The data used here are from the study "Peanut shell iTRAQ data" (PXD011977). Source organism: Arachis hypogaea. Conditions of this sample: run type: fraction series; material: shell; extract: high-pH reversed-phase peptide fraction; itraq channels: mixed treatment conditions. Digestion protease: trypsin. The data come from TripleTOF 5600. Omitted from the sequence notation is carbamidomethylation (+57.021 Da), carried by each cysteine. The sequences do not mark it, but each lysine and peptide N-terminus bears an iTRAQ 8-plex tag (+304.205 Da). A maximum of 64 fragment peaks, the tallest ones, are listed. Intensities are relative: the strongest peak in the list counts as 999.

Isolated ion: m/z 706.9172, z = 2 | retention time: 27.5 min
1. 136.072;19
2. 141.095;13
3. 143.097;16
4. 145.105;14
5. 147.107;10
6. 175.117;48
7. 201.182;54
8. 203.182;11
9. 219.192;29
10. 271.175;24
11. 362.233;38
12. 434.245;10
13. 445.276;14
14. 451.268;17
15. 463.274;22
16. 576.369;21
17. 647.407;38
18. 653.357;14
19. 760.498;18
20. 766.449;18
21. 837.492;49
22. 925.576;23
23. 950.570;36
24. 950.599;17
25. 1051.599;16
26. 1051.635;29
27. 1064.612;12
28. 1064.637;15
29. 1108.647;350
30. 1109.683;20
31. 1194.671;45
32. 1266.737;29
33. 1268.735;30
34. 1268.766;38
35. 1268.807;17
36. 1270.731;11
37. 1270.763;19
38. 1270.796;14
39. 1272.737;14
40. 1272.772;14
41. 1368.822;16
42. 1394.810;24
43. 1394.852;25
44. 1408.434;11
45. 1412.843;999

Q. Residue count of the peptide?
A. It contains 10 residues.

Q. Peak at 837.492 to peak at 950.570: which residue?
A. The residue matching the gap of 113.078 is leucine or isoleucine (L/I), residue mass 113.084.

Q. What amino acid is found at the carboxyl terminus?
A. Arginine, symbol R.

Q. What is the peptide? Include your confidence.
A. GTIALTTYLR
How sure: almost certain, 99%
Competing matches: none in contention

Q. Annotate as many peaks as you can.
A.
175.117,y1
451.268,y3
653.357,y5
766.449,y6
837.492,y7
950.570,y8
1051.599,y9
362.233,b1
463.274,b2
576.369,b3
647.407,b4
760.498,b5
271.175,y2-17
434.245,y3-17
445.276,b2-18
1412.843,precursor

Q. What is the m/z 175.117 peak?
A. The peak at m/z 175.117 is y1: the last residue (R), charge 1+.

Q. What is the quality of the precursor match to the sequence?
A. By calculation the m/z is 706.9244, which means an error of -10.1 ppm.

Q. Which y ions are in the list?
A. y1, y3, y5, y6, y7, y8 and y9.

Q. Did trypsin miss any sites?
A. Missed sites: 0.